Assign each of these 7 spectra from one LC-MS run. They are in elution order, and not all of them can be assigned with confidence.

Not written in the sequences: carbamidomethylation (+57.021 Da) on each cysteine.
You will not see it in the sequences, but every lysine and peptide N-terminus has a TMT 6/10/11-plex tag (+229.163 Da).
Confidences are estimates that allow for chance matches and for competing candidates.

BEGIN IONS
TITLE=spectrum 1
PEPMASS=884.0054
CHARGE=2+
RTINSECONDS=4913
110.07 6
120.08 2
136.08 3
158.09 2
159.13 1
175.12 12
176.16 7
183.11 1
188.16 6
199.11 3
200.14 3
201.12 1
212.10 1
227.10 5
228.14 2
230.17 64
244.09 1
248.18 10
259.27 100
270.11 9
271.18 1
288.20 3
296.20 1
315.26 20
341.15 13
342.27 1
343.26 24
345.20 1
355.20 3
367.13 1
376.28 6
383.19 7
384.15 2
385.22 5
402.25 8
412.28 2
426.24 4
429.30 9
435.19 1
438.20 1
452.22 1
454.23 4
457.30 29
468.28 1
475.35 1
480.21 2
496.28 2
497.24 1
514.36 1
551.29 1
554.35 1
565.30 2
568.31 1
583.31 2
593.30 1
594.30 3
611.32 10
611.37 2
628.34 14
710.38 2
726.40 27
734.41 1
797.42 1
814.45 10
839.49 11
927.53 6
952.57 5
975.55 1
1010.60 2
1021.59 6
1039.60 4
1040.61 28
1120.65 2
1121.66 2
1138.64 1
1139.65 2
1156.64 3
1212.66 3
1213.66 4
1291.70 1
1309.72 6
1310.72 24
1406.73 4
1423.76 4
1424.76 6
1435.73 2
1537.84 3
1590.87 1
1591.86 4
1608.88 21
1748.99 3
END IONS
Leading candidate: LNPGDLISVPENIR picked at isotope +1 [99%]
Elemental formula: C75[13C]4H133N20[15N]O24
Matched intensity: 66%
Bond coverage: 12 of 13
Observed mass: 1765.996 Da (M+1 peak)
Fragment ions:
y(1)-NH3	158.09
y(1)	175.12
internal IS-H2O	183.11
internal PE-CO	199.11
internal NI-CO	200.14
internal IS	201.12
internal NP	212.10
internal PE	227.10
internal NI	228.14
cleaved tag	230.17
internal EN	244.09
internal PGD	270.11
y(2)-NH3	271.18
y(2)	288.20
a(1)	315.26
internal PEN	341.15
b(1)	343.26
internal PGDL	383.19
internal NPGD	384.15
y(3)-NH3	385.22
y(3)	402.25
a(2)	429.30
internal PENI	454.23
b(2)	457.30
internal PGDLI	496.28
b(3)	554.35
internal PGDLIS	583.31
y(5)-NH3	611.32
b(4)	611.37
y(5)	628.34
y(6)-NH3	710.38
b(5)	726.40
y(7)-NH3	797.42
y(7)	814.45
b(6)	839.49
y(8)	927.53
b(7)	952.57
b(8)-H2O	1021.59
b(8)	1039.60
y(9)	1040.61
b(9)-H2O	1120.65
b(9)-H2O M+1	1121.66
y(11)	1212.66
y(11) M+1	1213.66
y(12)-H2O	1291.70
y(12)	1309.72
y(12) M+1	1310.72
y(13)-NH3	1406.73
y(13)	1423.76
y(13) M+1	1424.76

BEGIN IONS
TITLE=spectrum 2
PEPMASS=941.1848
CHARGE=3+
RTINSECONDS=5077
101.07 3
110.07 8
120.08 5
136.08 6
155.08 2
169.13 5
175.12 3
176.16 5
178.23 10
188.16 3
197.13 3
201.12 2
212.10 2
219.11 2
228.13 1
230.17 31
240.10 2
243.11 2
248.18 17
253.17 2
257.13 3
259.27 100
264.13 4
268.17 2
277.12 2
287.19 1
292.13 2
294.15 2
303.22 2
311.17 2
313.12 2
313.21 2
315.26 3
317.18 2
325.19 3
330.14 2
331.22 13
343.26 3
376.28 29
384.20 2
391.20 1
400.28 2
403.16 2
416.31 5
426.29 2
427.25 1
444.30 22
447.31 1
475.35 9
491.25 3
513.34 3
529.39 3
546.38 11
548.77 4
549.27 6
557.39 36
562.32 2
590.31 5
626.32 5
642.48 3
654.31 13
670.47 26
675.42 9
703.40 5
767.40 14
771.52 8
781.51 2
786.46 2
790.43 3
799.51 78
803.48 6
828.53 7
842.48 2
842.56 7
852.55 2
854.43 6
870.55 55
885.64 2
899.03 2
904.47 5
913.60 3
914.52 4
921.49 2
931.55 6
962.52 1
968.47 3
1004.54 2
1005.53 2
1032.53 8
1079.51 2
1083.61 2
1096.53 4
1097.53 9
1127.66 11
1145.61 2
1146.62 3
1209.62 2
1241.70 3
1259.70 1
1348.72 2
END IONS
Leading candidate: M[Oxidation]NYISNQLLSGLNPVQQEAVK picked at isotope +1 [99%]
Elemental formula: C118[13C]8H208N30[15N]2O38S
Matched intensity: 30%
Bond coverage: 15 of 20
Observed mass: 2820.533 Da (M+1 peak)
Fragment ions:
imm Q	101.07
imm Y	136.08
cleaved tag	230.17
y(1)	376.28
b(2)-CH4SO	427.25
y(2)	475.35
b(2)	491.25
y(3)	546.38
b(3)-CH4SO	590.31
a(3)	626.32
b(3)	654.31
y(4)	675.42
b(4)-CH4SO	703.40
b(4)	767.40
y(5)-NH3	786.46
b(5)-CH4SO	790.43
y(5)	803.48
b(5)	854.43
b(6)-CH4SO	904.47
y(6)-NH3	914.52
y(6)	931.55
b(6)	968.47
b(7)-CH4SO	1032.53
b(7)-NH3	1079.51
b(7)	1096.53
b(7) M+1	1097.53
y(8)	1127.66
b(8)-CH4SO	1145.61
b(8)-CH4SO M+1	1146.62
b(8)	1209.62
y(9)	1241.70

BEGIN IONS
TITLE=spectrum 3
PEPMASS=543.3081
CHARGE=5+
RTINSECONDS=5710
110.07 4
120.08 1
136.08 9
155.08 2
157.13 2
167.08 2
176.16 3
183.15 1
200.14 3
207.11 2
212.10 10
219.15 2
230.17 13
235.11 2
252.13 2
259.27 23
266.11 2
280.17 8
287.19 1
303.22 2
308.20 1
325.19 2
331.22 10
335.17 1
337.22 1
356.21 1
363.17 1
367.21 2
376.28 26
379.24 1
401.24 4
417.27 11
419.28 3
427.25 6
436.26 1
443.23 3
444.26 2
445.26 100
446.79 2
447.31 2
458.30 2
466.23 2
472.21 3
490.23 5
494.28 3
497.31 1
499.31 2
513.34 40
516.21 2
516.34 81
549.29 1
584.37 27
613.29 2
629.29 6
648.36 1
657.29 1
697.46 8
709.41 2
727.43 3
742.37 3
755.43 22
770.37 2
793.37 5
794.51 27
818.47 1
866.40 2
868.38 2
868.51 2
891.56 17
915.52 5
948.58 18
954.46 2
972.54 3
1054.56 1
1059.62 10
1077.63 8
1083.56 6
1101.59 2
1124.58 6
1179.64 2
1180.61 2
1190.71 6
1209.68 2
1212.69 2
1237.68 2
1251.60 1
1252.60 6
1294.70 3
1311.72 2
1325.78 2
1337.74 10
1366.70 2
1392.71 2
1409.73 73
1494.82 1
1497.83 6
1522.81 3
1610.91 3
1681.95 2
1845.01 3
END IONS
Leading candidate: TNVPNIYAIGDIIEGPPLAHK, carrying a sodium ion in place of a proton (+21.982 Da) at an undetermined site [90%]
Observed mass: 2711.504 Da
Fragment ions:
imm H	110.07
imm Y	136.08
internal GP	155.08
internal YA-CO	207.11
internal PN	212.10
cleaved tag	230.17
internal YA	235.11
internal GPP	252.13
a(1)	303.22
internal PPL	308.20
internal PNI	325.19
b(1)	331.22
y(1)	376.28
internal PPLA	379.24
a(2)	417.27
b(2)-H2O	427.25
b(2)	445.26
y(2)	513.34
a(3)	516.34
y(3)	584.37
y(4)	697.46
a(5)	727.43
b(5)	755.43
y(5)	794.51
b(6)	868.51
y(6)	891.56
y(7)	948.58
y(8)-H2O	1059.62
y(8)	1077.63
y(9)	1190.71
b(11)-NH3	1392.71
b(11)	1409.73
a(12)	1494.82
y(12)	1497.83
b(12)	1522.81
y(13)	1610.91
y(14)	1681.95
y(15)	1845.01

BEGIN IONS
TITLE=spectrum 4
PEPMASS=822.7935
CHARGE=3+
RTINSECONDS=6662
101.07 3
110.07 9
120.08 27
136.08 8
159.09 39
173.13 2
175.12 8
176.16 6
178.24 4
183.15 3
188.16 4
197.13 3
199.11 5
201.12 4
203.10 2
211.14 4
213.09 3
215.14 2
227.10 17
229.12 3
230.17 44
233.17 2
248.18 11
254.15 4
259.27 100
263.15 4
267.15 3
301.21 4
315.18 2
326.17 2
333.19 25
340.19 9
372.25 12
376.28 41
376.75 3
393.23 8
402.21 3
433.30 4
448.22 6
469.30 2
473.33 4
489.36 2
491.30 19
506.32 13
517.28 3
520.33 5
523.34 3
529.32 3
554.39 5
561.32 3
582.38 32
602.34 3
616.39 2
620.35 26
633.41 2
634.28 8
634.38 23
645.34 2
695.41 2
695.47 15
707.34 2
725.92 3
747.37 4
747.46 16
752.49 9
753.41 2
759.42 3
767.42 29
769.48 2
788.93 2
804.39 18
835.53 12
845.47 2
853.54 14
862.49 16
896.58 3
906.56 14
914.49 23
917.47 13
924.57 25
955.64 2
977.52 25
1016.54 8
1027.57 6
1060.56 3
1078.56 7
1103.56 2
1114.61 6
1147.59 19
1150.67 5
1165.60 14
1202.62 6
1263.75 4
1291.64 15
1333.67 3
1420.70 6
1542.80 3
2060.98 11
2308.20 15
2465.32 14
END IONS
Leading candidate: AAPLIGTAPELWVLGLGEN[Deamidated]SAR picked at isotope +1 [90%]
Elemental formula: C109[13C]4H182N27[15N]O33
Matched intensity: 34%
Bond coverage: 18 of 21
Observed mass: 2465.359 Da (M+1 peak)
Fragment ions:
imm W	159.09
y(1)	175.12
cleaved tag	230.17
b(1)	301.21
y(3)-H2O	315.18
y(3)	333.19
internal PEL	340.19
b(2)	372.25
y(4)	448.22
b(3)	469.30
a(4)	554.39
b(4)	582.38
y(6)	634.28
b(5)	695.47
y(7)	747.37
b(6)	752.49
y(8)	804.39
b(7)-H2O	835.53
b(7)	853.54
a(8)	896.58
b(8)-H2O	906.56
y(9)	917.47
b(8)	924.57
y(10)	1016.54
b(10)	1150.67
y(11)	1202.62
b(11)	1263.75

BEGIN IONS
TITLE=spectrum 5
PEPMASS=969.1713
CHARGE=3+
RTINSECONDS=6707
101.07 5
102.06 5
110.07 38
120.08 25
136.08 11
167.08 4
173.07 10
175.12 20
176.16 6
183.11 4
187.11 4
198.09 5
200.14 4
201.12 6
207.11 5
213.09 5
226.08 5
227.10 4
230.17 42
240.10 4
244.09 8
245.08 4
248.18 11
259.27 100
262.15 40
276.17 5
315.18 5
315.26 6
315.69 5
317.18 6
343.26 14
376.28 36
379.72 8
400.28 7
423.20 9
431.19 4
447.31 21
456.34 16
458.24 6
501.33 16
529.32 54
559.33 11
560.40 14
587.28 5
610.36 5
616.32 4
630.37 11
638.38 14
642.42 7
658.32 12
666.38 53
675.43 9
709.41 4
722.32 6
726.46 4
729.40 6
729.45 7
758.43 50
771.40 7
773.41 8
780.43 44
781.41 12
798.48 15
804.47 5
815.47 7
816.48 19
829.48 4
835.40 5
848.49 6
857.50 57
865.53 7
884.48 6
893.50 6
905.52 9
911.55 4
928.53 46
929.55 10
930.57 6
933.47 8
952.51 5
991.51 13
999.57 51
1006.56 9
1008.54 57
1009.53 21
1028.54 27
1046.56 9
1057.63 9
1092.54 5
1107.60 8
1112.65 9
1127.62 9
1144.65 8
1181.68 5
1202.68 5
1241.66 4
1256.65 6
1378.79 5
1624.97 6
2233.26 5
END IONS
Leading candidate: LIWSSIQSFEN[Deamidated]ESFTTEDLAK picked at isotope +1 [70%] or LIWSSIQSFENESFTTEDLAK picked at isotope +2 [15%]
The extra dalton could be deamidation or an isotope peak.
Observed mass: 2904.492 Da (M+1 peak)
Fragment ions for the leading candidate:
imm Q	101.07
imm E	102.06
imm F	120.08
cleaved tag	230.17
a(1)	315.26
b(1)	343.26
y(1)	376.28
y(2)	447.31
b(2)	456.34
y(3)	560.40
b(3)	642.42
y(4)	675.43
b(4)	729.45
b(5)-H2O	798.48
y(5)	804.47
b(5)	816.48
y(6)	905.52
b(6)-H2O	911.55
y(7)	1006.56
b(7)	1057.63
b(8)	1144.65

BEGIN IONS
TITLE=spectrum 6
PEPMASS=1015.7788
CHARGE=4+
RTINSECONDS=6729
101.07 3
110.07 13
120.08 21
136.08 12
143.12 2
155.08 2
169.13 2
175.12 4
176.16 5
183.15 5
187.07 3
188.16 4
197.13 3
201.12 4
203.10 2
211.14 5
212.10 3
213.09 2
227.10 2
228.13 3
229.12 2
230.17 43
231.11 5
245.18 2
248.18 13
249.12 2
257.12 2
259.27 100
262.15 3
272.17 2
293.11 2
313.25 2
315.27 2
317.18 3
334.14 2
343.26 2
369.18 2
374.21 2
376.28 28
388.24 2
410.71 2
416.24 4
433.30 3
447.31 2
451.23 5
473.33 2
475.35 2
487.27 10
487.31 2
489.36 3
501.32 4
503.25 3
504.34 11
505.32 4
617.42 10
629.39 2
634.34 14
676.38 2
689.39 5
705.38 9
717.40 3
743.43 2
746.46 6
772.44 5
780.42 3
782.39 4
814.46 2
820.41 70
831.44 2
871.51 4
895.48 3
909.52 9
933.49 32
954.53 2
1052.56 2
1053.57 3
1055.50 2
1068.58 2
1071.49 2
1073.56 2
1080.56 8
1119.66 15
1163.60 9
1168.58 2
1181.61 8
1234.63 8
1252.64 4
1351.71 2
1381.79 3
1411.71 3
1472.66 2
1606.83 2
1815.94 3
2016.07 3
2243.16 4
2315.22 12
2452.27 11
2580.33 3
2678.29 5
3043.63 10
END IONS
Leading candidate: DAAFADIFTAVQQHAVEAERYDYVPLYEIQK picked at isotope +1 [99%]
Elemental formula: C181[13C]8H282N42[15N]2O55
Matched intensity: 64%
Bond coverage: 22 of 30
Observed mass: 4059.086 Da (M+1 peak)
Fragment ions:
imm Q	101.07
imm H	110.07
imm F	120.08
imm Y	136.08
internal VP-CO	169.13
internal PL-CO	183.15
internal AD	187.07
internal VP	197.13
internal DI-CO	201.12
internal PL	211.14
internal VQ	228.13
internal DI	229.12
cleaved tag	230.17
internal FT-H2O	231.11
internal FT	249.12
internal QQ	257.12
internal YE	293.11
internal FAD	334.14
internal PLY	374.21
y(1)	376.28
a(2)	388.24
b(2)	416.24
b(3)	487.27
y(2)-NH3	487.31
internal PLYE	503.25
y(2)	504.34
y(3)	617.42
b(4)	634.34
b(5)	705.38
y(4)	746.46
b(6)	820.41
y(5)	909.52
b(7)	933.49
a(8)	1052.56
a(8) M+1	1053.57
b(8)	1080.56
y(7)	1119.66
b(9)-H2O	1163.60
b(9)	1181.61
b(10)-H2O	1234.63
b(10)	1252.64
b(11)	1351.71
y(9)	1381.79
b(15)	1815.94
y(14)	2016.07
y(17)	2315.22
y(18)	2452.27
y(19)	2580.33
b(22)	2678.29

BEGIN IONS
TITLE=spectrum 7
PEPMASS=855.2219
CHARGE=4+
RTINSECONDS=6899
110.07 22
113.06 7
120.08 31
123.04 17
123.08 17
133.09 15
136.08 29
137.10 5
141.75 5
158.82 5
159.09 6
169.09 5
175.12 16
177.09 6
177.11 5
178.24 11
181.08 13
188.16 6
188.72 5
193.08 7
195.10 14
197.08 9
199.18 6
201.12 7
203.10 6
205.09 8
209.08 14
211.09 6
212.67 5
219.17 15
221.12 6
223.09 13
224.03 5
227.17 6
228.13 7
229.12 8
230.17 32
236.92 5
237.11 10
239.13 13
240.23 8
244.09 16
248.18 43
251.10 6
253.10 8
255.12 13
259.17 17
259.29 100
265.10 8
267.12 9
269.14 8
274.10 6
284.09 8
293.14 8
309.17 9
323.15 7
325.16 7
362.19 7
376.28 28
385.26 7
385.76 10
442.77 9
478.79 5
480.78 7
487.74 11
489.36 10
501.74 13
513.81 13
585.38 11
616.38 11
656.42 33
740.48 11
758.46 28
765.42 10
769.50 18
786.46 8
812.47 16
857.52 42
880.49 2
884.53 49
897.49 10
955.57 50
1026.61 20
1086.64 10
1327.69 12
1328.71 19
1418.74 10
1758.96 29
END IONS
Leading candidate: LIEALDAAEGDLLLFGADQFEVVAASLGALR picked at isotope +1 [90%]
Elemental formula: C152[13C]4H251N36[15N]O48
Matched intensity: 30%
Bond coverage: 11 of 30
Observed mass: 3416.858 Da (M+1 peak)
Fragment ions:
imm F	120.08
y(1)	175.12
cleaved tag	230.17
internal GAD	244.09
b(3)	585.38
y(6)	616.38
b(4)	656.42
y(8)	758.46
b(5)	769.50
y(9)	857.52
b(6)	884.53
b(7)	955.57
b(8)	1026.61
b(11)	1327.69

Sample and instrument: The sample material stems from Bacillus subtilis PY79. Sample details: strain: PY79; material: mature spores; extract: high pH reversed-phase peptide fraction; fraction: 5. Proteins were digested with trypsin. Instrument: Orbitrap Fusion.